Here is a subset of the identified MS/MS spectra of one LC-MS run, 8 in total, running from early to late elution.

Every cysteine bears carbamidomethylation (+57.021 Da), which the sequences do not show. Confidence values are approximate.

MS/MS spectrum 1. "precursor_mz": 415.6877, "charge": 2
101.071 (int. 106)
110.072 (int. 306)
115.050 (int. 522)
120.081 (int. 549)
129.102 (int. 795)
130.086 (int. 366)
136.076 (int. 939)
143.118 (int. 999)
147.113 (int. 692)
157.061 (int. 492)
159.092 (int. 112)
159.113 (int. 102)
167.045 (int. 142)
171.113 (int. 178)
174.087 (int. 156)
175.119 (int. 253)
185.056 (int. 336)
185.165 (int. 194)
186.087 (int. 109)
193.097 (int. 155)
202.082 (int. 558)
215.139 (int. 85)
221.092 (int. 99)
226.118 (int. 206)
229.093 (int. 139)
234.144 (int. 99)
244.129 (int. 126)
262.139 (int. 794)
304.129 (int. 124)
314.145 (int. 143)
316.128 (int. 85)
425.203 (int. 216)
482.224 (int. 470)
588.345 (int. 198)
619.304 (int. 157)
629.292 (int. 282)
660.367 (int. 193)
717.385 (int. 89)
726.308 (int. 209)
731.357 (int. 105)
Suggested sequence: SNFGYDK (99%)
Modified residues: none; Error: +0.3 ppm; Precursor neutral mass: 829.361 Da
Matched peaks:
101.071 (int. 106) = ?
110.072 (int. 306) = ?
115.050 (int. 522) = ?
120.081 (int. 549) = imm(F)
129.102 (int. 795) = y1-H2O
130.086 (int. 366) = y1-NH3
136.076 (int. 939) = imm(Y)
143.118 (int. 999) = ?
147.113 (int. 692) = y1
157.061 (int. 492) = ?
159.092 (int. 112) = ?
159.113 (int. 102) = ?
167.045 (int. 142) = ?
171.113 (int. 178) = ?
174.087 (int. 156) = a2
175.119 (int. 253) = ?
185.056 (int. 336) = b2-NH3
185.165 (int. 194) = ?
186.087 (int. 109) = ?
193.097 (int. 155) = GY-CO internal
202.082 (int. 558) = b2
215.139 (int. 85) = ?
221.092 (int. 99) = GY internal
226.118 (int. 206) = ?
229.093 (int. 139) = ?
234.144 (int. 99) = ?
244.129 (int. 126) = y2-H2O
262.139 (int. 794) = y2
304.129 (int. 124) = ?
314.145 (int. 143) = ?
316.128 (int. 85) = ?
425.203 (int. 216) = y3
482.224 (int. 470) = y4
588.345 (int. 198) = ?
619.304 (int. 157) = ?
629.292 (int. 282) = y5
660.367 (int. 193) = ?
717.385 (int. 89) = ?
726.308 (int. 209) = y6-NH3
731.357 (int. 105) = ?

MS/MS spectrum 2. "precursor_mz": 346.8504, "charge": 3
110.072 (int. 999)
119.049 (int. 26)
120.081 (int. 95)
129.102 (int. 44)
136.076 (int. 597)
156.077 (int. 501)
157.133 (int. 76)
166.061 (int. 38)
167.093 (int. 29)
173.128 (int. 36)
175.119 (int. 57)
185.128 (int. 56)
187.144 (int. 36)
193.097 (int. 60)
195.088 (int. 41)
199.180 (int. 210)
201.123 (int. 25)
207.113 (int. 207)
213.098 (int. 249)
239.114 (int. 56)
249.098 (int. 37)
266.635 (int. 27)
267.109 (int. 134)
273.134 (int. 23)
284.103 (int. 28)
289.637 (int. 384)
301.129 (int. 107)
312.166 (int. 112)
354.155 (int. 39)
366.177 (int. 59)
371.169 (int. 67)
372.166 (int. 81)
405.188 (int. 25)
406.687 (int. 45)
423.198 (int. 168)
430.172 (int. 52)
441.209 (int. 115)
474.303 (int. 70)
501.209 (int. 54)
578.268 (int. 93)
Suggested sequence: LIAYHEVGH (99%)
Modified residues: none; Error: -0.1 ppm; Precursor neutral mass: 1037.529 Da
Matched peaks:
110.072 (int. 999) = imm(H)
119.049 (int. 26) = ?
120.081 (int. 95) = ?
129.102 (int. 44) = ?
136.076 (int. 597) = imm(Y)
156.077 (int. 501) = y1
157.133 (int. 76) = IA-CO internal
166.061 (int. 38) = ?
167.093 (int. 29) = ?
173.128 (int. 36) = ?
175.119 (int. 57) = ?
185.128 (int. 56) = IA internal
187.144 (int. 36) = ?
193.097 (int. 60) = ?
195.088 (int. 41) = y2-H2O
199.180 (int. 210) = a2
201.123 (int. 25) = ?
207.113 (int. 207) = ?
213.098 (int. 249) = y2
239.114 (int. 56) = HE-CO internal
249.098 (int. 37) = HE-H2O internal
266.635 (int. 27) = ?
267.109 (int. 134) = HE internal
273.134 (int. 23) = YH-CO internal
284.103 (int. 28) = ?
289.637 (int. 384) = y5²⁺
301.129 (int. 107) = YH internal
312.166 (int. 112) = y3
354.155 (int. 39) = ?
366.177 (int. 59) = HEV internal
371.169 (int. 67) = y6²⁺
372.166 (int. 81) = AYH internal
405.188 (int. 25) = ?
406.687 (int. 45) = y7²⁺
423.198 (int. 168) = y4-H2O
430.172 (int. 52) = YHE internal
441.209 (int. 115) = y4
474.303 (int. 70) = ?
501.209 (int. 54) = AYHE internal
578.268 (int. 93) = y5

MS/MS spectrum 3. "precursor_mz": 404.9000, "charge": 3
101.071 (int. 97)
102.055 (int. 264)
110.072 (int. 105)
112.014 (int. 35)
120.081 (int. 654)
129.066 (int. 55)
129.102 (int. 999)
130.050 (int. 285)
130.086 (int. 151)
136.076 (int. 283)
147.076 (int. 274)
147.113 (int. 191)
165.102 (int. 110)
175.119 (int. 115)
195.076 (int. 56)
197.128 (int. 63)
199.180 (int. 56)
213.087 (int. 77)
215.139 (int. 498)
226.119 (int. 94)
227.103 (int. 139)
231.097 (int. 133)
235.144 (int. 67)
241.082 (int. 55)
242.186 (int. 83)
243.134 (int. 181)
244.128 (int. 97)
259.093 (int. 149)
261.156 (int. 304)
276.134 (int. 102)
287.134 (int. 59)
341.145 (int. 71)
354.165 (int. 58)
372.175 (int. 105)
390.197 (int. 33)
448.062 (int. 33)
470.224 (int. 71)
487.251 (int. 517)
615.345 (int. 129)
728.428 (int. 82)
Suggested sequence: LEELLKPENK (99%)
Modified residues: none; Error: +1.7 ppm; Precursor neutral mass: 1211.678 Da
Matched peaks:
101.071 (int. 97) = ?
102.055 (int. 264) = imm(E)
110.072 (int. 105) = ?
112.014 (int. 35) = ?
120.081 (int. 654) = ?
129.066 (int. 55) = ?
129.102 (int. 999) = y1-H2O
130.050 (int. 285) = ?
130.086 (int. 151) = y1-NH3
136.076 (int. 283) = ?
147.076 (int. 274) = ?
147.113 (int. 191) = y1
165.102 (int. 110) = ?
175.119 (int. 115) = ?
195.076 (int. 56) = ?
197.128 (int. 63) = ?
199.180 (int. 56) = ?
213.087 (int. 77) = ?
215.139 (int. 498) = a2
226.119 (int. 94) = ?
227.103 (int. 139) = ?
231.097 (int. 133) = ?
235.144 (int. 67) = ?
241.082 (int. 55) = ?
242.186 (int. 83) = ?
243.134 (int. 181) = b2
244.128 (int. 97) = y4²⁺
259.093 (int. 149) = ?
261.156 (int. 304) = y2
276.134 (int. 102) = ?
287.134 (int. 59) = ?
341.145 (int. 71) = PEN internal
354.165 (int. 58) = b3-H2O
372.175 (int. 105) = b3
390.197 (int. 33) = y3
448.062 (int. 33) = ?
470.224 (int. 71) = y4-NH3
487.251 (int. 517) = y4
615.345 (int. 129) = y5
728.428 (int. 82) = y6

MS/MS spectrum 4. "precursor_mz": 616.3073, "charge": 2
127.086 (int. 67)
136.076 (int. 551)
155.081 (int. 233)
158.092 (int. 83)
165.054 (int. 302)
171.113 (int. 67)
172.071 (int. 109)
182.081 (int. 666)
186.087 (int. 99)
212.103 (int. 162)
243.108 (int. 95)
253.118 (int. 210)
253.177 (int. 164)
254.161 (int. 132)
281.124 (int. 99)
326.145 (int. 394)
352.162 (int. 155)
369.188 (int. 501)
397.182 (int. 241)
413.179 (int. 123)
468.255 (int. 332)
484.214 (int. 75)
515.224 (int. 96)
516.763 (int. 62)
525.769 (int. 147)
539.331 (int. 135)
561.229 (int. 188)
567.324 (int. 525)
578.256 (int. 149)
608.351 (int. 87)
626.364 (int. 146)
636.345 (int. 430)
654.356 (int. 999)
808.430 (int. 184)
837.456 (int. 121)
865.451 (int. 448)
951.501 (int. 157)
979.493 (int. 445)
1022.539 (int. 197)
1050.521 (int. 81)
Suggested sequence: RPDVVSPGGNAY (99%)
Modified residues: none; Error: +0.6 ppm; Precursor neutral mass: 1230.600 Da
Matched peaks:
127.086 (int. 67) = PG-CO internal
136.076 (int. 551) = imm(Y)
155.081 (int. 233) = PG internal
158.092 (int. 83) = NA-CO internal
165.054 (int. 302) = ?
171.113 (int. 67) = ?
172.071 (int. 109) = GN internal
182.081 (int. 666) = y1
186.087 (int. 99) = NA internal
212.103 (int. 162) = PGG internal
243.108 (int. 95) = GNA internal
253.118 (int. 210) = y2
253.177 (int. 164) = ?
254.161 (int. 132) = b2
281.124 (int. 99) = ?
326.145 (int. 394) = PGGN internal
352.162 (int. 155) = b3-NH3
369.188 (int. 501) = b3
397.182 (int. 241) = PGGNA internal
413.179 (int. 123) = ?
468.255 (int. 332) = b4
484.214 (int. 75) = ?
515.224 (int. 96) = ?
516.763 (int. 62) = b11-H2O²⁺
525.769 (int. 147) = b11²⁺
539.331 (int. 135) = a5
561.229 (int. 188) = y6-NH3
567.324 (int. 525) = b5
578.256 (int. 149) = y6
608.351 (int. 87) = ?
626.364 (int. 146) = a6
636.345 (int. 430) = b6-H2O
654.356 (int. 999) = b6
808.430 (int. 184) = b8
837.456 (int. 121) = a9
865.451 (int. 448) = b9
951.501 (int. 157) = a10
979.493 (int. 445) = b10
1022.539 (int. 197) = a11
1050.521 (int. 81) = b11

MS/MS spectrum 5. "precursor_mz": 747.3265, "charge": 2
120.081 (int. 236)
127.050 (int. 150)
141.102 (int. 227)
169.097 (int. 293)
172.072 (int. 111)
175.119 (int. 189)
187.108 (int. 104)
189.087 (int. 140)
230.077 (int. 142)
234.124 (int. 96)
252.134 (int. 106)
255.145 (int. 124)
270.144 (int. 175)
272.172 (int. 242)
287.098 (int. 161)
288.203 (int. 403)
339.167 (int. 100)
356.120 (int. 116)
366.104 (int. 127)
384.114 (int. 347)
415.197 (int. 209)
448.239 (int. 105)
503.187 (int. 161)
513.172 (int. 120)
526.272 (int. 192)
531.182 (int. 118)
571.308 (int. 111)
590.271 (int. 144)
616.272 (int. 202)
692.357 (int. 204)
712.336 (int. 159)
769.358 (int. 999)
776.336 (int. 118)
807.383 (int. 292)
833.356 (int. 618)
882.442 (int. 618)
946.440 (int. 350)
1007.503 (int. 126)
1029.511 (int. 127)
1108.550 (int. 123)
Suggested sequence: GGGN[+0.9840]NFLGGEGM[+15.9949]NPR (98%)
Modified residues: deamidation on N4 and oxidation on M12; Error: +1.3 ppm; Precursor neutral mass: 1492.638 Da
Matched peaks:
120.081 (int. 236) = imm(F)
127.050 (int. 150) = ?
141.102 (int. 227) = ?
169.097 (int. 293) = ?
172.072 (int. 111) = b3
175.119 (int. 189) = y1
187.108 (int. 104) = ?
189.087 (int. 140) = ?
230.077 (int. 142) = GGN[+0.9840] internal
234.124 (int. 96) = ?
252.134 (int. 106) = ?
255.145 (int. 124) = y2-NH3
270.144 (int. 175) = ?
272.172 (int. 242) = y2
287.098 (int. 161) = b4
288.203 (int. 403) = ?
339.167 (int. 100) = ?
356.120 (int. 116) = ?
366.104 (int. 127) = ?
384.114 (int. 347) = b5-NH3
415.197 (int. 209) = ?
448.239 (int. 105) = ?
503.187 (int. 161) = ?
513.172 (int. 120) = ?
526.272 (int. 192) = y5-CH4SO
531.182 (int. 118) = b6-NH3
571.308 (int. 111) = ?
590.271 (int. 144) = y5
616.272 (int. 202) = ?
692.357 (int. 204) = ?
712.336 (int. 159) = y7-CH4SO
769.358 (int. 999) = y8-CH4SO
776.336 (int. 118) = y7
807.383 (int. 292) = ?
833.356 (int. 618) = y8
882.442 (int. 618) = y9-CH4SO
946.440 (int. 350) = y9
1007.503 (int. 126) = ?
1029.511 (int. 127) = y10-CH4SO
1108.550 (int. 123) = ?

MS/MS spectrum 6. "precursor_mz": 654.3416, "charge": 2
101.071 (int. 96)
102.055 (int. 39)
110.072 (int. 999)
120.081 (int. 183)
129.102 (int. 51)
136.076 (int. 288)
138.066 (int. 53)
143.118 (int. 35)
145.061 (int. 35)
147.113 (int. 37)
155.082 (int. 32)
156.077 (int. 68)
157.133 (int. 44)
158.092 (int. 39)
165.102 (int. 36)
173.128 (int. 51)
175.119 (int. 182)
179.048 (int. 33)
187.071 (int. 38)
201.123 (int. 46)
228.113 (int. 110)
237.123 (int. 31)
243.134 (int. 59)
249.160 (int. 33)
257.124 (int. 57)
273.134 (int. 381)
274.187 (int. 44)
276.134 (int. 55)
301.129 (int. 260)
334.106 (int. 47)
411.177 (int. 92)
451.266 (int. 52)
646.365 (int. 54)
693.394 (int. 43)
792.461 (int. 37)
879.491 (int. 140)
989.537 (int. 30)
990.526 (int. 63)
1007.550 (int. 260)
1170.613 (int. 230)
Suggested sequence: HYQSVLELYR (99%)
Modified residues: none; Error: +1.3 ppm; Precursor neutral mass: 1306.669 Da
Matched peaks:
101.071 (int. 96) = imm(Q)
102.055 (int. 39) = imm(E)
110.072 (int. 999) = imm(H)
120.081 (int. 183) = ?
129.102 (int. 51) = ?
136.076 (int. 288) = imm(Y)
138.066 (int. 53) = ?
143.118 (int. 35) = ?
145.061 (int. 35) = ?
147.113 (int. 37) = ?
155.082 (int. 32) = ?
156.077 (int. 68) = ?
157.133 (int. 44) = ?
158.092 (int. 39) = y1-NH3
165.102 (int. 36) = ?
173.128 (int. 51) = ?
175.119 (int. 182) = y1
179.048 (int. 33) = ?
187.071 (int. 38) = ?
201.123 (int. 46) = ?
228.113 (int. 110) = ?
237.123 (int. 31) = ?
243.134 (int. 59) = LE internal
249.160 (int. 33) = ?
257.124 (int. 57) = ?
273.134 (int. 381) = a2
274.187 (int. 44) = ?
276.134 (int. 55) = ?
301.129 (int. 260) = b2
334.106 (int. 47) = ?
411.177 (int. 92) = b3-H2O
451.266 (int. 52) = y3
646.365 (int. 54) = ?
693.394 (int. 43) = y5
792.461 (int. 37) = y6
879.491 (int. 140) = y7
989.537 (int. 30) = y8-H2O
990.526 (int. 63) = y8-NH3
1007.550 (int. 260) = y8
1170.613 (int. 230) = y9

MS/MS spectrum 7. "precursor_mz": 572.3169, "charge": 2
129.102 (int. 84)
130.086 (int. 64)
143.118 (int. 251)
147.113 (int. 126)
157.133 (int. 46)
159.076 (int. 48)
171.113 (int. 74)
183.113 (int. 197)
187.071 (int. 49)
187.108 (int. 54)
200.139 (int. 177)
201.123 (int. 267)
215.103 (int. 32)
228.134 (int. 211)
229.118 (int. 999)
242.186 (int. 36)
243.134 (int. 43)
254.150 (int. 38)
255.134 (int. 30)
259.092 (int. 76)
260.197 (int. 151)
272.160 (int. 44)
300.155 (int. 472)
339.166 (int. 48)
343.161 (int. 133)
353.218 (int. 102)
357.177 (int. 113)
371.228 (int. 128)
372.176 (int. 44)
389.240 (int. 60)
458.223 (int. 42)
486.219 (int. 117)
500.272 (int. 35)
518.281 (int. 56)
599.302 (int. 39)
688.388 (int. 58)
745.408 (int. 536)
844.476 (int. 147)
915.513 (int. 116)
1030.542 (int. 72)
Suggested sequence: LDAVGGLEELK (99%)
Modified residues: none; Error: +0.8 ppm; Precursor neutral mass: 1142.619 Da
Matched peaks:
129.102 (int. 84) = y1-H2O
130.086 (int. 64) = y1-NH3
143.118 (int. 251) = AV-CO internal
147.113 (int. 126) = y1
157.133 (int. 46) = ?
159.076 (int. 48) = DA-CO internal
171.113 (int. 74) = AV internal
183.113 (int. 197) = ?
187.071 (int. 49) = DA internal
187.108 (int. 54) = ?
200.139 (int. 177) = ?
201.123 (int. 267) = a2
215.103 (int. 32) = ?
228.134 (int. 211) = AVG internal
229.118 (int. 999) = b2
242.186 (int. 36) = y2-H2O
243.134 (int. 43) = LE internal
254.150 (int. 38) = ?
255.134 (int. 30) = ?
259.092 (int. 76) = EE internal
260.197 (int. 151) = y2
272.160 (int. 44) = a3
300.155 (int. 472) = b3
339.166 (int. 48) = ?
343.161 (int. 133) = DAVG internal
353.218 (int. 102) = ?
357.177 (int. 113) = GGLE internal
371.228 (int. 128) = y3-H2O
372.176 (int. 44) = LEE internal
389.240 (int. 60) = y3
458.223 (int. 42) = ?
486.219 (int. 117) = ?
500.272 (int. 35) = y4-H2O
518.281 (int. 56) = y4
599.302 (int. 39) = ?
688.388 (int. 58) = y6
745.408 (int. 536) = y7
844.476 (int. 147) = y8
915.513 (int. 116) = y9
1030.542 (int. 72) = y10

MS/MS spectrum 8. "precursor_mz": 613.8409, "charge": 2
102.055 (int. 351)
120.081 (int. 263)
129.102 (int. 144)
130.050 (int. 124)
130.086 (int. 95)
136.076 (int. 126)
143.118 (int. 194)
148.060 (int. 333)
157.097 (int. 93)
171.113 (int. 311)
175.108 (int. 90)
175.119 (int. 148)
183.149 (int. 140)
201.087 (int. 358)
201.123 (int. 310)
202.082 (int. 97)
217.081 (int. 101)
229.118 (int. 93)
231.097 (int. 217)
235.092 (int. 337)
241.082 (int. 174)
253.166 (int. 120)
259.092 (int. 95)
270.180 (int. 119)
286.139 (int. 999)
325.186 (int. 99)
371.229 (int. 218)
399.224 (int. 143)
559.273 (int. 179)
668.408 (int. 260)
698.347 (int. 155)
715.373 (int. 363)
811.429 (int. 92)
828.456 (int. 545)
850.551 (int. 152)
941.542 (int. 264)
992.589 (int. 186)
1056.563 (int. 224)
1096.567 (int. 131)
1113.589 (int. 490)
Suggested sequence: LGDILRPLNSE (99%)
Modified residues: none; Error: +0.5 ppm; Precursor neutral mass: 1225.667 Da
Matched peaks:
102.055 (int. 351) = imm(E)
120.081 (int. 263) = ?
129.102 (int. 144) = ?
130.050 (int. 124) = y1-H2O
130.086 (int. 95) = ?
136.076 (int. 126) = ?
143.118 (int. 194) = a2
148.060 (int. 333) = y1
157.097 (int. 93) = ?
171.113 (int. 311) = b2
175.108 (int. 90) = ?
175.119 (int. 148) = ?
183.149 (int. 140) = ?
201.087 (int. 358) = ?
201.123 (int. 310) = DI-CO internal
202.082 (int. 97) = NS internal
217.081 (int. 101) = y2-H2O
229.118 (int. 93) = DI internal
231.097 (int. 217) = ?
235.092 (int. 337) = y2
241.082 (int. 174) = ?
253.166 (int. 120) = ?
259.092 (int. 95) = ?
270.180 (int. 119) = ?
286.139 (int. 999) = b3
325.186 (int. 99) = PLN internal
371.229 (int. 218) = a4
399.224 (int. 143) = b4
559.273 (int. 179) = y5
668.408 (int. 260) = b6
698.347 (int. 155) = y6-NH3
715.373 (int. 363) = y6
811.429 (int. 92) = y7-NH3
828.456 (int. 545) = y7
850.551 (int. 152) = ?
941.542 (int. 264) = y8
992.589 (int. 186) = b9
1056.563 (int. 224) = y9
1096.567 (int. 131) = y10-NH3
1113.589 (int. 490) = y10

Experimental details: The sample comes from Synechococcus elongatus PCC 7942 = FACHB-805. Sample details: strain: PCC 7942; material: isolated thylakoid membranes; genotype: wild type; medium: BG11; treatment: growth light (40 µmol photons m-2 s-1); time: 14 days. Digested with trypsin. Acquisition instrument: Q Exactive.